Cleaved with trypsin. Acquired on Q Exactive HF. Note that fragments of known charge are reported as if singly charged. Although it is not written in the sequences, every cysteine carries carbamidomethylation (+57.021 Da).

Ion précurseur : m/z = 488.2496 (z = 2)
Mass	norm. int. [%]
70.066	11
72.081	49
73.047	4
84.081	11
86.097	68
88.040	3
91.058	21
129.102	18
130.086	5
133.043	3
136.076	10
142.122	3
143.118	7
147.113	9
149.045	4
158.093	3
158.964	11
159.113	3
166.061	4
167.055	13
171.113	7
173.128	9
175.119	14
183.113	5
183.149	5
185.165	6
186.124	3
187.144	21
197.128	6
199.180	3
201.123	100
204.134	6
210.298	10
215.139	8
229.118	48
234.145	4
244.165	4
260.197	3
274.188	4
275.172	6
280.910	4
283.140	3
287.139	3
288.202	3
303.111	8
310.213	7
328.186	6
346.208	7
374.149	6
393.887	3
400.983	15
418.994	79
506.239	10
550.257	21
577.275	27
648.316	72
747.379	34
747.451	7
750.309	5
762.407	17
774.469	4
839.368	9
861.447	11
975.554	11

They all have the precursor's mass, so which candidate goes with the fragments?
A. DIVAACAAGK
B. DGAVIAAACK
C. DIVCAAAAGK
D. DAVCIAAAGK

Option: A; peptide: DIVAACAAGK. The b and y ions that match come to 10 for A, 1 for B, 8 for C and 4 for D.

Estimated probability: 99%
Annotation: 72.081 (V immonium), 84.081 (K-NH3 immonium), 86.097 (L/I immonium), 88.040 (a1+), 129.102 (y1-H2O+), 130.086 (y1-NH3+), 133.043 (C(cam) immonium), 143.118 (internal VA-CO), 147.113 (y1+), 171.113 (internal VA), 186.124 (y2-H2O+), 201.123 (a2+), 204.134 (y2+), 229.118 (b2+), 275.172 (y3+), 303.111 (internal AAC), 328.186 (b3+), 346.208 (y4+), 374.149 (internal AACA), 506.239 (y5+), 577.275 (y6+), 648.316 (y7+), 747.379 (y8+)